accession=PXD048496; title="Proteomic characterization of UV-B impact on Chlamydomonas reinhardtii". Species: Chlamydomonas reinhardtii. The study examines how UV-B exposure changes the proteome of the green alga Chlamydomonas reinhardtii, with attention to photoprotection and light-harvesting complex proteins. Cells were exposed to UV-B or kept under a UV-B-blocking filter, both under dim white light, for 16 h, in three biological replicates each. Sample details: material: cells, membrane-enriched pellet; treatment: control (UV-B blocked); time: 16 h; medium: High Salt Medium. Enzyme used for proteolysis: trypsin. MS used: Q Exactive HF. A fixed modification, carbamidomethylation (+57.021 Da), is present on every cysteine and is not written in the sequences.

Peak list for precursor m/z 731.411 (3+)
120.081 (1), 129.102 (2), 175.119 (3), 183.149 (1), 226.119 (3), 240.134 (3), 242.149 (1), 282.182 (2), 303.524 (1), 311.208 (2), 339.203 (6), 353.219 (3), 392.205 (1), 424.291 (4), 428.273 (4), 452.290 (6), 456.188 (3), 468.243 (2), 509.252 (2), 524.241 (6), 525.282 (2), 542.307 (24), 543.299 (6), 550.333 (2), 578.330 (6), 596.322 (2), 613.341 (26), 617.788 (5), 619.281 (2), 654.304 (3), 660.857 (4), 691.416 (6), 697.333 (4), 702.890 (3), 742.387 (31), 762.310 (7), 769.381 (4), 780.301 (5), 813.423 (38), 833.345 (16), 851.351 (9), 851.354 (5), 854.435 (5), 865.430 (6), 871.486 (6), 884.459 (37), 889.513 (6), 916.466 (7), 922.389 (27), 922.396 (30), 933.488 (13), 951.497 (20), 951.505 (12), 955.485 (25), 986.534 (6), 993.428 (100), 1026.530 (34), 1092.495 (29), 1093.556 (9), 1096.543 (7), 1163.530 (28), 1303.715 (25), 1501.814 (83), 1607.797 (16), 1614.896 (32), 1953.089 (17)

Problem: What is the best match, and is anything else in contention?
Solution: (-17.03)-QKPGALLPTPIAAPPVDDRPR (prob. 99%)

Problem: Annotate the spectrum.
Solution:
ion	m/z
y1	175.119
y3	428.273
y4	543.299
y8	951.497
y12	1303.715
y13^2+	702.890
y14	1501.814
y15	1614.896
y19	1953.089
b2	240.134
b6	578.330
b7	691.416
b9	889.513
b11^2+	550.333
y4-H2O	525.282
y8-H2O	933.488
int. PGA	226.119
int. GAL	242.149
int. PIA	282.182
int. PGAL	339.203
int. PIAA	353.219
int. PGALL	452.290